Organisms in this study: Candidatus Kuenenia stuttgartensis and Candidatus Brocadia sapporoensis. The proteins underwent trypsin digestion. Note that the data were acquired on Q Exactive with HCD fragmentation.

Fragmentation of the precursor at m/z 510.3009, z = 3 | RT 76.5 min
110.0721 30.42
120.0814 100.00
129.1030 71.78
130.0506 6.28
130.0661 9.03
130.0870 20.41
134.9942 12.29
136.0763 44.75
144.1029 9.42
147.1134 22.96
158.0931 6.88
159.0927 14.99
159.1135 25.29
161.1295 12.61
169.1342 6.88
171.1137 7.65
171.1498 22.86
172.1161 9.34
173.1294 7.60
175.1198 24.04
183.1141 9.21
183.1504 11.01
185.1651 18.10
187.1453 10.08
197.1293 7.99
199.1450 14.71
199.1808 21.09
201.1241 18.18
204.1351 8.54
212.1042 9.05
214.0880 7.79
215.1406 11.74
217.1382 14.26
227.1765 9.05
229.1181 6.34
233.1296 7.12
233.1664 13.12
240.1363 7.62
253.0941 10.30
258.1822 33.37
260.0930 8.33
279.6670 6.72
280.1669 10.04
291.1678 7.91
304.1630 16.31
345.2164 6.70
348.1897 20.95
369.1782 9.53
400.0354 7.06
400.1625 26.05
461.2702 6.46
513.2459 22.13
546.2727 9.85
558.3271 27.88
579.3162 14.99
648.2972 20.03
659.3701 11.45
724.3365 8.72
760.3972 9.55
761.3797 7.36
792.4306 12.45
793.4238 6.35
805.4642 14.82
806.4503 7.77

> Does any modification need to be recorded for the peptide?
No, none to report.

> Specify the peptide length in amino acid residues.
It has 16 residues.

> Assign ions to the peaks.
y1-H2O	129.1030
y1-NH3	130.0870
y1	147.1134
a2	171.1498
b2	199.1450
y2	204.1351
y6^2	279.6670
y3	291.1678
y4	348.1897
y5	461.2702
y6	558.3271
y7	659.3701

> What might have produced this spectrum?
VVITGVGMITPIGSGK
Chance of being right: 99%

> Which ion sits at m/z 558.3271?
The peak at m/z 558.3271 is the ion y6, which here means the last 6 residues (PIGSGK), charge 1+.

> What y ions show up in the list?
y1, y2, y3, y4, y5, y6 and y7.

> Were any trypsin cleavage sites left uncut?
There are none.

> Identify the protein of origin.
Ketosynthase family 3 (KS3) domain-containing protein (BIY37_06215, A0A1V6M0F3, Candidatus Brocadia), residues 5 to 20; it is shared, with other genes numbering 1.